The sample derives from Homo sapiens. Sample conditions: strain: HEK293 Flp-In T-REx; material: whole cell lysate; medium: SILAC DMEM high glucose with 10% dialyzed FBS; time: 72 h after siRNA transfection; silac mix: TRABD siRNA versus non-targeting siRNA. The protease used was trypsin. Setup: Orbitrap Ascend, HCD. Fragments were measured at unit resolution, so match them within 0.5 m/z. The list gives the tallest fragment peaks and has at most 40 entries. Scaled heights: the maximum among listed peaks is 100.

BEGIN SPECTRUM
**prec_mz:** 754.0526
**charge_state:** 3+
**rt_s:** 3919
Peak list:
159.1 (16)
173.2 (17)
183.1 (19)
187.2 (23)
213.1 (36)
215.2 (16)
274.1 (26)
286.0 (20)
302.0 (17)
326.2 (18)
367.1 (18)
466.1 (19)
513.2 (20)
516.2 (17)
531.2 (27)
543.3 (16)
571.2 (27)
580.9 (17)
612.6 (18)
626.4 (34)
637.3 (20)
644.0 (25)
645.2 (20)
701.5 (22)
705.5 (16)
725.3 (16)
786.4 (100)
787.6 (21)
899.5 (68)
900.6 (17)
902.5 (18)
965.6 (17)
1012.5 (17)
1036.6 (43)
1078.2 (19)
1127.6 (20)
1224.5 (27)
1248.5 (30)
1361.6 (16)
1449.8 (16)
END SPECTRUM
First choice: GLDWVK(+8)EEAPDILC(cam)LQETK(+8)
Match probability: 0.99
Modified residues: a heavy SILAC label on K6, carbamidomethylation on C14 and a heavy SILAC label on K19
Calculated monoisotopic mass: 2259.1428 Da
Precursor mass error: -3.0 ppm
Explained intensity: 56%
Bond coverage: 10 of 18
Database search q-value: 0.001
Peak annotations:
y4 513.2
y5 626.4
y6 786.4
y7 899.5
y8 1012.5
y9 1127.6
y10 1224.5
y10++ 612.6
b3 286.0
b5 571.2
b8 965.6
b9 1036.6
b11 1248.5
b12 1361.6
y3-H2O 367.1
a5 543.3
imm W 159.1
y6 13C 787.6
y7 13C 900.6